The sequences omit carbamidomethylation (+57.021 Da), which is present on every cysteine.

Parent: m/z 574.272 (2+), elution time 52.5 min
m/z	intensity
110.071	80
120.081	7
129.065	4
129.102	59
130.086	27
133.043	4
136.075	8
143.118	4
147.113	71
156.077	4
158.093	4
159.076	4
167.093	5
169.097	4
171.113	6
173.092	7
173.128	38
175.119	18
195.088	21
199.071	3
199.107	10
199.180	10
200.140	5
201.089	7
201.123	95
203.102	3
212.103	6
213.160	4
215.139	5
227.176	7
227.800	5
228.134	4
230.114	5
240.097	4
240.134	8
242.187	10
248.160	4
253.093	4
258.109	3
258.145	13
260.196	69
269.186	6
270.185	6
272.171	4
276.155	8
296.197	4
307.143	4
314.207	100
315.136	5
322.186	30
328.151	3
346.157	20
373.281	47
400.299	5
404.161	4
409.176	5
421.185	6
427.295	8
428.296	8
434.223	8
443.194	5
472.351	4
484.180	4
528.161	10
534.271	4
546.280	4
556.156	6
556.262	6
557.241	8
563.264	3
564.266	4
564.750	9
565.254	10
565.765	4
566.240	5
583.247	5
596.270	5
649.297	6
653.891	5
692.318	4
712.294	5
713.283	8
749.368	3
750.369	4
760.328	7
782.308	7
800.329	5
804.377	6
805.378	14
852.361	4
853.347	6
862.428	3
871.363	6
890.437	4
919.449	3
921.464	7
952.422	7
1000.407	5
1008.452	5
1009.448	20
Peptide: QELQDINCK - 0.90
Mods: only the fixed ones; Chemical formula: C46H78N14O18S; Calculated mass: 1146.5339 Da; Matched intensity: 18%; Backbone bonds with an ion: 6 of 8; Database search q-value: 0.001; Source protein: Kinesin-like protein KIF15 (Kif15, Q6P9L6); Residues: 1010-1018; Protein's organism: Mus musculus; Precursor neutral mass: 1146.529 Da; Order not fixed by the main ion series: Q1-E2, L3-Q4
Fragment annotation: [(147.113, "y1"), (129.102, "y1-H2O"), (130.086, "y1-NH3"), (760.328, "y6-NH3"), (421.185, "y3"), (649.297, "y5"), (596.270, "b5-H2O"), (230.114, "a2"), (307.143, "y2"), (534.271, "y4"), (133.043, "imm. C(cam)"), (404.161, "y3-NH3"), (565.765, "precursor-NH3²⁺"), (890.437, "y7"), (240.097, "b2-H2O"), (258.109, "b2")]

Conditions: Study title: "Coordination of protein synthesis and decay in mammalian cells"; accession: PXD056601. The sample comes from Mus musculus. The protein sample was treated with trypsin for digestion. Tandem mass spectra were obtained on Orbitrap Exploris 480 by means of HCD fragmentation.